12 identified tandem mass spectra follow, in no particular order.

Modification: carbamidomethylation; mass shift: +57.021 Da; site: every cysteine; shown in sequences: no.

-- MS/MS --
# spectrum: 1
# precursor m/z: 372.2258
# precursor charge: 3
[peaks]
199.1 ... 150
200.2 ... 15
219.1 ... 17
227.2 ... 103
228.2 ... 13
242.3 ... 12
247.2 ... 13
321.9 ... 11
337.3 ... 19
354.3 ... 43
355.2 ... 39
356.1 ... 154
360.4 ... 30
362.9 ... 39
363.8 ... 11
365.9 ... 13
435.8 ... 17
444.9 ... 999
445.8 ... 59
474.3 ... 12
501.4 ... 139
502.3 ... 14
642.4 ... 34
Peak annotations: [(642.4, "y6"), (444.9, "y8^2 +FV"), (501.4, "y9^2 +I"), (227.2, "b2 +II"), (356.1, "b3-18"), (199.1, "a2 or y3^2")]
Match: IIFVSSALHK
How sure: 0.90
Competing matches: nothing close

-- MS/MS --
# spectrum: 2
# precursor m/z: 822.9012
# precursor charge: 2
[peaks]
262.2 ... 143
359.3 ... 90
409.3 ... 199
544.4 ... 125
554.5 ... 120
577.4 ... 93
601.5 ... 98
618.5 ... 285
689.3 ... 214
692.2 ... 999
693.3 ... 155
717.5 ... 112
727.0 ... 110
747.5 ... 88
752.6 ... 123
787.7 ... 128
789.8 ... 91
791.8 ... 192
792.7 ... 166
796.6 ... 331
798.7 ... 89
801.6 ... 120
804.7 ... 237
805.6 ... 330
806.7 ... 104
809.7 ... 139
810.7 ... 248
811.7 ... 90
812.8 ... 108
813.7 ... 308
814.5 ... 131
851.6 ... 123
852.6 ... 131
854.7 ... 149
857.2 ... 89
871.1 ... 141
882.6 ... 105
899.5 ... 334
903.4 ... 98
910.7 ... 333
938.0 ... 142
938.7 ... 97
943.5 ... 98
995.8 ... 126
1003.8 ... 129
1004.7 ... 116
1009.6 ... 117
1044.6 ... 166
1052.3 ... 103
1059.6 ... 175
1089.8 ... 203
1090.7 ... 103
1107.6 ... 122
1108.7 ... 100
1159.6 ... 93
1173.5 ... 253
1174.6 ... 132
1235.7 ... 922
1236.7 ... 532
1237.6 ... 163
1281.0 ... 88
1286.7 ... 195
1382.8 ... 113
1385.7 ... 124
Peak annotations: [(554.5, "y4"), (899.5, "y7 +PFT"), (1059.6, "y8 +C"), (1173.5, "y9 +N"), (1286.7, "y10 +I"), (1385.7, "y11 +V"), (359.3, "b3 +CVV"), (882.6, "y7-17"), (813.7, "precursor-18^2"), (1174.6, "y9 iso1")]
Match: CVVINCPFTYFPK
How sure: 0.99
Competing matches: nothing close

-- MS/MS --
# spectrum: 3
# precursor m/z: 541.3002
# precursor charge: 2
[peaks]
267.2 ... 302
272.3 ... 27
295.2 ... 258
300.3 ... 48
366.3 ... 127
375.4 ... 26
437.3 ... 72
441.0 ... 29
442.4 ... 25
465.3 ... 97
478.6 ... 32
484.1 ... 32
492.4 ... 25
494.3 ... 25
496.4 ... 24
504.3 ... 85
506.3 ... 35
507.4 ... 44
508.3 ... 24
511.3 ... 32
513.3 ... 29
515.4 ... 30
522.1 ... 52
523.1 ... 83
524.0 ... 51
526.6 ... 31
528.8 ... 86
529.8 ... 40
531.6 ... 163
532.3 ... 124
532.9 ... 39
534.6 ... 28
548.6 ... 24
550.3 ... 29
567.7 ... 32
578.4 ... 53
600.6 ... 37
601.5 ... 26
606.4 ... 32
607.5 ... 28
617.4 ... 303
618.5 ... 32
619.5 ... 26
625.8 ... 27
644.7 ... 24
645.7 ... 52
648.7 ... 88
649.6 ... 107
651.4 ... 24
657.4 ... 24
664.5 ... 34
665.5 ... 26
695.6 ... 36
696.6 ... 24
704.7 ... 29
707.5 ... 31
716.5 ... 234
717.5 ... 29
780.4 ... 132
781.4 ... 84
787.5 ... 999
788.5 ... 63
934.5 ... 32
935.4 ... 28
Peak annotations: [(375.4, "y3 +VEK"), (504.3, "y4 +E"), (617.4, "y5 +L"), (716.5, "y6 +V"), (787.5, "y7 +A"), (934.5, "y8 +F"), (295.2, "b2 +FF"), (366.3, "b3 +A"), (465.3, "b4 +V"), (578.4, "b5 +L"), (707.5, "b6 +E"), (267.2, "a2"), (437.3, "a4"), (532.3, "precursor-18^2"), (618.5, "y5 iso1"), (717.5, "y6 iso1")]
Match: FFAVLEVEK
How sure: 0.99
Competing matches: nothing close

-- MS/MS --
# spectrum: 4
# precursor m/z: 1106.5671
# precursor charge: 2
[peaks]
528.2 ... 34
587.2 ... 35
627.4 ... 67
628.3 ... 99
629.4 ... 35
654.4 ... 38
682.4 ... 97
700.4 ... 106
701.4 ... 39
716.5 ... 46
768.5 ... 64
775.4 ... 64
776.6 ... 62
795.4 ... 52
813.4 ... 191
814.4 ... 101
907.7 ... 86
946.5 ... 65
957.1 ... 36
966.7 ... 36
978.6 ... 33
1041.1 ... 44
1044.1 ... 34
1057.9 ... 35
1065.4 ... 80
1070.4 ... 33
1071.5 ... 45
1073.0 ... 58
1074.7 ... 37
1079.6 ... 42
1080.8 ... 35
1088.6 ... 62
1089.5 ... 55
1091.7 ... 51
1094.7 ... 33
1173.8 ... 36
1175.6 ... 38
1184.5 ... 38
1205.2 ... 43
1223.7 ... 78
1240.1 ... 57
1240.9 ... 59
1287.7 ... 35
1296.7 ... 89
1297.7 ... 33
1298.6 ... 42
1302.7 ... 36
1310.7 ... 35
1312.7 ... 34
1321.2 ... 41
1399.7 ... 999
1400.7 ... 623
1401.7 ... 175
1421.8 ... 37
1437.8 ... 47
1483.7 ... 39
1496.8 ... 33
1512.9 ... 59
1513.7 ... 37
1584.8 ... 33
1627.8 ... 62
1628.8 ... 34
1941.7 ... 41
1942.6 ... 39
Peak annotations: [(716.5, "y6"), (946.5, "y8 +TE"), (1302.7, "y12"), (1399.7, "y13 +P"), (1512.9, "y14 +I"), (1627.8, "y15 +D"), (907.7, "y16^2 +W"), (957.1, "y17^2 +V"), (700.4, "b5"), (813.4, "b6 +I"), (1496.8, "b13"), (682.4, "b5-18"), (795.4, "b6-18"), (701.4, "b5 iso1"), (1400.7, "y13 iso1"), (1628.8, "y15 iso1")]
Match: IWVWDIPEGGLTETLTEPR
How sure: 0.99
Competing matches: nothing close

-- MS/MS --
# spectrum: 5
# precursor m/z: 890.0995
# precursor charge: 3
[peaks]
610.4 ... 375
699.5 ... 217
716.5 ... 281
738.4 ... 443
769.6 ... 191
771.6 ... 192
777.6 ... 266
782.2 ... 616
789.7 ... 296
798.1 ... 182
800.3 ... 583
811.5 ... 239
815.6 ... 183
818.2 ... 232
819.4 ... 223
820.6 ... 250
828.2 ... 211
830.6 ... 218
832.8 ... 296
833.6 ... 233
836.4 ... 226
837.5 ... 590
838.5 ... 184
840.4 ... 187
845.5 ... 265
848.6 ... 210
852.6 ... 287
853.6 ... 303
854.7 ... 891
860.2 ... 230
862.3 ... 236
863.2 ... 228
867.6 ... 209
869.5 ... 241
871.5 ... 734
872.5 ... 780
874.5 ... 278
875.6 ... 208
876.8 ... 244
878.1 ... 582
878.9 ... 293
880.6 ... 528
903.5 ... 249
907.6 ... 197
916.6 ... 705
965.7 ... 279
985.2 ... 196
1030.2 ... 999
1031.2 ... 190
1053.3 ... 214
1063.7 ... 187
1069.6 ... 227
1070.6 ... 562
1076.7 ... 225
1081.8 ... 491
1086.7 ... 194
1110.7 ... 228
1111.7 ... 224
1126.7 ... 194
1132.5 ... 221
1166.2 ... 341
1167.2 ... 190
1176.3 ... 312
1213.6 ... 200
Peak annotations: [(610.4, "y5"), (738.4, "y6 +Q"), (837.5, "y7 +V"), (800.3, "b8"), (871.5, "b9 +A"), (1132.5, "b11 +NF"), (916.6, "b17^2"), (1030.2, "b19^2 +VQ"), (1176.3, "b21^2 +YE"), (1213.6, "b12-18"), (838.5, "y7 iso1")]
Match: GIDTEGQVANFVETEQIVQYEGNK
How sure: 0.90
Competing matches: nothing close

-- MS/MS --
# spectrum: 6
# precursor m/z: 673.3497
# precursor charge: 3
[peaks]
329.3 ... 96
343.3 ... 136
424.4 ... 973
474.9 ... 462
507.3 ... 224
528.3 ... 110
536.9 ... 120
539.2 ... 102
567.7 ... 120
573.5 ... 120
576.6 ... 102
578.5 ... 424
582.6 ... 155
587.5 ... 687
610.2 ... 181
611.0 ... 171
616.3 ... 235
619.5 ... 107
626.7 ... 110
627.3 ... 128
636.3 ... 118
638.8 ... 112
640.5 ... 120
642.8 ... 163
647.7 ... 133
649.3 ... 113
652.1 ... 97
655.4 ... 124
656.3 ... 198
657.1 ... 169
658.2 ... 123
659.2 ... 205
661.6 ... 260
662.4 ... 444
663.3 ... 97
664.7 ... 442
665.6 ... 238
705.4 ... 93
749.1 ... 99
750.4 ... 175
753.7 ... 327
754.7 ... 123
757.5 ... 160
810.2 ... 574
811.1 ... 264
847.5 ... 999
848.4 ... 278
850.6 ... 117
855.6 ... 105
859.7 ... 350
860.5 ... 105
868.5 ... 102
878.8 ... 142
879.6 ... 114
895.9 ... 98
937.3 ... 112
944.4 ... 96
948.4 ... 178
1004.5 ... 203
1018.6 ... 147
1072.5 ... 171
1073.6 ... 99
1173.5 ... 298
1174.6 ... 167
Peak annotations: [(329.3, "y5^2"), (582.6, "y9^2"), (753.7, "y12^2 +ITK"), (810.2, "y13^2 +L"), (859.7, "y14^2 +V"), (616.3, "y15^3 +Q"), (855.6, "b8")]
Match: TAQVLITKPDFFHEESR
How sure: 0.90
Competing matches: nothing close

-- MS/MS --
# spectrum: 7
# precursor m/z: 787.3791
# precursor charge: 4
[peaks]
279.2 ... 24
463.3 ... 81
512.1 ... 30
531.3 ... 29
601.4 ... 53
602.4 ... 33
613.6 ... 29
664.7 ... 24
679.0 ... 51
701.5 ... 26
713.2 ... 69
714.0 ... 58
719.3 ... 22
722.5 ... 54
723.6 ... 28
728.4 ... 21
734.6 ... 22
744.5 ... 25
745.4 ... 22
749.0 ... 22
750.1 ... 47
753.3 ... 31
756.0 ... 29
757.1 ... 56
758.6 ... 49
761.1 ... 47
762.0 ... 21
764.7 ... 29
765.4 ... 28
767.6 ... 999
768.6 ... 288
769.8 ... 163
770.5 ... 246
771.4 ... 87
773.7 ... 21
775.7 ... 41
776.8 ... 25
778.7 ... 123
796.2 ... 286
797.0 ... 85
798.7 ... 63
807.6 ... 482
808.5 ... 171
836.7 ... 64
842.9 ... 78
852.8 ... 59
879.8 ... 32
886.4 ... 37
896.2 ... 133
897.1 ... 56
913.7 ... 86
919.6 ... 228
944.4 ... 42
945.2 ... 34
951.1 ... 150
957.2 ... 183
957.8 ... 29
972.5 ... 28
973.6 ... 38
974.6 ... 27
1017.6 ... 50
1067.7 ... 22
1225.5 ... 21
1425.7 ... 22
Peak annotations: [(1225.5, "y11"), (767.6, "y14^2 +PPN"), (796.2, "y15^2 +G"), (896.2, "y17^2 +SL"), (919.6, "y25^3"), (279.2, "b2 +DY"), (722.5, "b12^2"), (778.7, "b13^2 +L"), (807.6, "b14^2 +G"), (1067.7, "b19^2"), (951.1, "y26-18^3 or y26-17^3"), (957.2, "y26^3 or b26-18^3")]
Match: DYLTEFSEHYASLGPPNPDNLPEDGKLK
How sure: 0.90
Competing matches: nothing close

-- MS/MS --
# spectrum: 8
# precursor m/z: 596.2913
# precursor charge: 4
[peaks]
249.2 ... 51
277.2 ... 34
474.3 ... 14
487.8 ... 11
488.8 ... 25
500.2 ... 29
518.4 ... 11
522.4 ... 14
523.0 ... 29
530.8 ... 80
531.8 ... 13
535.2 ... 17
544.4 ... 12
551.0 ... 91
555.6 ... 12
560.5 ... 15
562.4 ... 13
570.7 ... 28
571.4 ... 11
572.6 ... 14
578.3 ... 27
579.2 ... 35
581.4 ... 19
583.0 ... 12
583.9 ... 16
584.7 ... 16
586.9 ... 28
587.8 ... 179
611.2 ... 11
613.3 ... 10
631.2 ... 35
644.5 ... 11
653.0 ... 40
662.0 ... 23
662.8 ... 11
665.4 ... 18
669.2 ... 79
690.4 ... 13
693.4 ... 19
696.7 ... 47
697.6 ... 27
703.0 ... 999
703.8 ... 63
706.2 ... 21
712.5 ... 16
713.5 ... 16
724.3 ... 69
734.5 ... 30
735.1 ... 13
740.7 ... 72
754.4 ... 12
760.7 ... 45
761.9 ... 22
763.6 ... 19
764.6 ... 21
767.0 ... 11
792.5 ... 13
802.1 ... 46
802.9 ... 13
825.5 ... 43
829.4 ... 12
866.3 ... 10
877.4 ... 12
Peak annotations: [(825.5, "y13^2"), (551.0, "y13^3"), (703.0, "y17^3"), (277.2, "b2 +YL"), (249.2, "a2"), (530.8, "b9^2 or y8^2")]
Match: YLTNLKPETFDGHYNDIWR
How sure: 0.99
Competing matches: nothing close

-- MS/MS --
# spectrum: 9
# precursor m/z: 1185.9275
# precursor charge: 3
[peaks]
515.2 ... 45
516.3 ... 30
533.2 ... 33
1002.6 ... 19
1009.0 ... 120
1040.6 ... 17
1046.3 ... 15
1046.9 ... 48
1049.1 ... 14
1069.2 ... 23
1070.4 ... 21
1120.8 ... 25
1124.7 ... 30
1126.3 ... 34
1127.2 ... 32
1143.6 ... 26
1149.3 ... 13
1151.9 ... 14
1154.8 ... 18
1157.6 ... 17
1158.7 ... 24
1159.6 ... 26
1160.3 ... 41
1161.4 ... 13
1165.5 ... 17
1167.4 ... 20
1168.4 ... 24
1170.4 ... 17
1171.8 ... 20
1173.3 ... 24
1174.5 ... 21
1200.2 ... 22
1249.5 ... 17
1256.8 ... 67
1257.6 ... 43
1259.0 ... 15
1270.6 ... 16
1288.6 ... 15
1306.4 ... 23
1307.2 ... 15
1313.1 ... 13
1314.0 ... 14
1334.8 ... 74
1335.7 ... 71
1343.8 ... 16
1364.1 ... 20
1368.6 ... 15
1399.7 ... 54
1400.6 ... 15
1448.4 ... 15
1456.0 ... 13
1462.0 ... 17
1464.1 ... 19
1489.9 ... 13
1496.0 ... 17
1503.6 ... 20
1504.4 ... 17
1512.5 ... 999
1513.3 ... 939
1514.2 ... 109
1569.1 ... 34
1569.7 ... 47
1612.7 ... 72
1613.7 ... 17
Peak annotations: [(1159.6, "y10"), (1069.2, "y18^2"), (1200.2, "y20^2 +FD"), (1256.8, "y21^2 +L"), (1306.4, "y22^2 +V"), (1334.8, "y23^2 +G"), (1512.5, "y26^2 +PEE"), (1569.1, "y27^2 +L"), (533.2, "b5"), (515.2, "b5-18")]
Match: ANFSLPEEGVLFDSIEYVEQELEATKELVEK
How sure: 0.90
Competing matches: nothing close

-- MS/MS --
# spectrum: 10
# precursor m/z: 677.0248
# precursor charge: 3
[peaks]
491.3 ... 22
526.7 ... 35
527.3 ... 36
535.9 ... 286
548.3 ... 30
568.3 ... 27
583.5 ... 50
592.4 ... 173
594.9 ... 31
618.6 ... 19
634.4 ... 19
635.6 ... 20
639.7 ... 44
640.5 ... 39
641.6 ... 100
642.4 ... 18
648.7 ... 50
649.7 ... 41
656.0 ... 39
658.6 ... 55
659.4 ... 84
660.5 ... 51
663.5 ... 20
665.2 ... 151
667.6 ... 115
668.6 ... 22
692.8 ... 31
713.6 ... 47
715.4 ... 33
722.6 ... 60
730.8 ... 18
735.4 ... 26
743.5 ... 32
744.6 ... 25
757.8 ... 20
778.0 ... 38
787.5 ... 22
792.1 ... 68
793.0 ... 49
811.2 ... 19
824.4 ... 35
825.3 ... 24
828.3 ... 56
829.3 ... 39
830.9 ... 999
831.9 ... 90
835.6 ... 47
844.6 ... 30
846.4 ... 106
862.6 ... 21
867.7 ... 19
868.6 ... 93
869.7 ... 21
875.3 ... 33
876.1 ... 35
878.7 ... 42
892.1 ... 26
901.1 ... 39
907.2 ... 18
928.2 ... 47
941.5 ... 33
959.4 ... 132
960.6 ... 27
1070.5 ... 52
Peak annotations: [(1070.5, "y9"), (535.9, "y9^2"), (592.4, "y10^2 +L"), (846.4, "b7"), (959.4, "b8 +L"), (568.3, "b5-18"), (960.6, "b8 iso1")]
Match: EVLDEFILPTENQQVVR
How sure: 0.90
Competing matches: nothing close

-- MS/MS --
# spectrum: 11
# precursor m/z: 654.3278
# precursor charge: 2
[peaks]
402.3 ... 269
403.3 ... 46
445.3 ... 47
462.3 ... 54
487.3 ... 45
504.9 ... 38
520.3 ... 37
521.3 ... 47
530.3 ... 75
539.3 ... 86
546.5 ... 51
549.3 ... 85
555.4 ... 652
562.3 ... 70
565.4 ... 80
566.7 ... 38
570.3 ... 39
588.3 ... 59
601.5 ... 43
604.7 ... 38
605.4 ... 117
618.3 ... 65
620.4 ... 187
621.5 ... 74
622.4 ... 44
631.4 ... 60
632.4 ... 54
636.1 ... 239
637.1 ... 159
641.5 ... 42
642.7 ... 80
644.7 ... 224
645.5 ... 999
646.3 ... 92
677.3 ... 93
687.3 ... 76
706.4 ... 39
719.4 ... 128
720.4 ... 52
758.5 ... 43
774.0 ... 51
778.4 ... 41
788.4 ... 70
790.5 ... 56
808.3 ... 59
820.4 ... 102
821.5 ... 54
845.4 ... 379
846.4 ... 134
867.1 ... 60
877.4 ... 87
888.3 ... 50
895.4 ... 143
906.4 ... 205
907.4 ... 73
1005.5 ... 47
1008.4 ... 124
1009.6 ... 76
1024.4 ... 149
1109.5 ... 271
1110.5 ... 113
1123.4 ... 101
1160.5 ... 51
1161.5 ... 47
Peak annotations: [(402.3, "y4"), (530.3, "y5 +Q"), (788.4, "y7 +EE"), (845.4, "y8 +G"), (1008.4, "y9 +Y"), (1109.5, "y10 +T"), (555.4, "y10^2"), (520.3, "b5"), (778.4, "b7 +EE"), (906.4, "b8 +Q"), (1161.5, "b11 +PSA"), (445.3, "b4-18"), (645.5, "precursor-18^2"), (403.3, "y4 iso1"), (846.4, "y8 iso1"), (907.4, "b8 iso1"), (1009.6, "y9 iso1"), (1110.5, "y10 iso1")]
Match: VVTYGEEQPSAK
How sure: 0.99
Competing matches: nothing close

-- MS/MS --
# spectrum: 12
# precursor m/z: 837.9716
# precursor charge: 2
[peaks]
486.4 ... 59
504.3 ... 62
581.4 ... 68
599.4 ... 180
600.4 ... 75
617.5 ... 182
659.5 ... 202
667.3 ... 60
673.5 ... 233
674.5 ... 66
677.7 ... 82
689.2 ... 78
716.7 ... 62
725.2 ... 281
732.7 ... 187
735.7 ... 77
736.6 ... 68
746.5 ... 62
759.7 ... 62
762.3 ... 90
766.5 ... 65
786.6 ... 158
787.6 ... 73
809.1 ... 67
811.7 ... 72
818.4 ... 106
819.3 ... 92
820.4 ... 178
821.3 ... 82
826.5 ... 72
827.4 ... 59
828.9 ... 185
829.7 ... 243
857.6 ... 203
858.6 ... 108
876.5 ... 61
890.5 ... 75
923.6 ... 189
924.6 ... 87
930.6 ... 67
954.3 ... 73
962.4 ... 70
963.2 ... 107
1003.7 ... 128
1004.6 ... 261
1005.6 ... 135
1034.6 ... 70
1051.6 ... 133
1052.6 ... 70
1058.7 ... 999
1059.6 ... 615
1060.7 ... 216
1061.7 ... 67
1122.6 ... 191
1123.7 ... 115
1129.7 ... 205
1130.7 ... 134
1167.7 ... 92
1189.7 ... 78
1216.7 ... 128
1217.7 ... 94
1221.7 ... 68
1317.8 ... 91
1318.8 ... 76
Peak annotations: [(1058.7, "y10"), (1129.7, "y11 +A"), (1216.7, "y12 +S"), (1317.8, "y13 +T"), (659.5, "y13^2"), (725.2, "y14^2 +M"), (617.5, "b6"), (930.6, "b9 +PDT"), (599.4, "b6-18"), (828.9, "precursor-18^2"), (600.4, "b6-18 iso1"), (1059.6, "y10 iso1"), (1130.7, "y11 iso1"), (1217.7, "y12 iso1"), (1318.8, "y13 iso1")]
Match: IIMTSAPDTGLLTTIK
How sure: 0.90
Competing matches: nothing close

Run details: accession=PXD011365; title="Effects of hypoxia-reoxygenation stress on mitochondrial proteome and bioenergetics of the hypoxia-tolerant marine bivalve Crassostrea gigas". The sample comes from Magallana gigas. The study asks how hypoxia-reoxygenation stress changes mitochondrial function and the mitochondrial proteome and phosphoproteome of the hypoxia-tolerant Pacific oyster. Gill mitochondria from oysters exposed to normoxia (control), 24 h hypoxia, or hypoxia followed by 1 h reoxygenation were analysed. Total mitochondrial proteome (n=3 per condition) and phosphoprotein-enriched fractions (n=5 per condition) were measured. The protein sample was treated with trypsin for digestion. Fragments were measured at unit resolution, so match them within 0.5 m/z.